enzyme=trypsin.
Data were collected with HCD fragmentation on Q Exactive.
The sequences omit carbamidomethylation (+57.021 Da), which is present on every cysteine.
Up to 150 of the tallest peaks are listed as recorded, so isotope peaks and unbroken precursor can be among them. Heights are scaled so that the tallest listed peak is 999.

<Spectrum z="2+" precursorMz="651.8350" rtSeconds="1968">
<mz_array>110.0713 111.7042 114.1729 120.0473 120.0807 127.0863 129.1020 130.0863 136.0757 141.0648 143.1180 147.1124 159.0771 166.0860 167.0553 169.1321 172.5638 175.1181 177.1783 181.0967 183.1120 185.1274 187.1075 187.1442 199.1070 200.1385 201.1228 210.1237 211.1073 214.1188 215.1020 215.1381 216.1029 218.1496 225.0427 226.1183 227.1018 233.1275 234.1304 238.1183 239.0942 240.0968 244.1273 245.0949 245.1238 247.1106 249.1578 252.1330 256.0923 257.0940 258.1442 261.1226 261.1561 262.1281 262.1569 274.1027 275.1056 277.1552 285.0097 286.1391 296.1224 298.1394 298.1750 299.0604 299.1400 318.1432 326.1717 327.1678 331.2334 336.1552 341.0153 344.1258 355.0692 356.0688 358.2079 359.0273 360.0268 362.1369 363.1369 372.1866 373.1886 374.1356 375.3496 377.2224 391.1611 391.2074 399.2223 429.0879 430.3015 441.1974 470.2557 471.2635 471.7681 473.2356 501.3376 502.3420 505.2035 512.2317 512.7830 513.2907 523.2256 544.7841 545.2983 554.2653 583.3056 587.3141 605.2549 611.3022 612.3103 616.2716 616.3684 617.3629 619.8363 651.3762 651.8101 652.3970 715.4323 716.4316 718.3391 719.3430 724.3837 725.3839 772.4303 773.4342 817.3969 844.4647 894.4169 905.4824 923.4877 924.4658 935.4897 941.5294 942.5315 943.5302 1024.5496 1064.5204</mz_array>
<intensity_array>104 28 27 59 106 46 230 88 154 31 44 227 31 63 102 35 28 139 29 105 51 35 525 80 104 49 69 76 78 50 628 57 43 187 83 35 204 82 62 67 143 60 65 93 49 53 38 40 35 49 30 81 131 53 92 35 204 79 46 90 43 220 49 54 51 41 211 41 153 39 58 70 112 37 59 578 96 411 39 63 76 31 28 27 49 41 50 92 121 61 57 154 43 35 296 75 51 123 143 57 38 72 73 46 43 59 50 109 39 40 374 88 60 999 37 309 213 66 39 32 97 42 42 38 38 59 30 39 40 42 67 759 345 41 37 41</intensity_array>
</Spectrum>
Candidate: DVM[+15.9949]PEVN[+0.9840]AVLAK
Probability correct: 99%
Mass error: +1.3 ppm; Bond coverage: 9 of 11; Residues whose order the peaks leave open: D1-V2, P4-E5
Fragment annotation: 129.1020 (y1-H2O), 130.0863 (y1-NH3), 147.1124 (y1), 187.1075 (a2), 200.1385 (y2-H2O), 201.1228 (y2-NH3), 215.1020 (b2), 216.1029 (b2 isotope), 218.1496 (y2), 286.1391 (internal VN[+0.9840]A), 298.1394 (b3-CH4SO), 299.1400 (b3-CH4SO isotope), 326.1717 (internal PEV), 331.2334 (y3), 344.1258 (b3-H2O), 362.1369 (b3), 363.1369 (b3 isotope), 374.1356 (internal M[+15.9949]PE), 399.2223 (internal N[+0.9840]AVL), 430.3015 (y4), 441.1974 (internal PEVN[+0.9840]), 471.2635 (y9++), 471.7681 (y9++ isotope), 501.3376 (y5), 502.3420 (y5 isotope), 512.2317 (internal PEVN[+0.9840]A), 512.7830 (y10-CH4SO++), 544.7841 (y10++), 611.3022 (internal PEVN[+0.9840]AV), 612.3103 (internal PEVN[+0.9840]AV isotope), 616.3684 (y6), 619.8363 (precursor-CH4SO++), 715.4323 (y7), 716.4316 (y7 isotope), 941.5294 (y9), 942.5315 (y9 isotope), 943.5302 (y9 2nd isotope)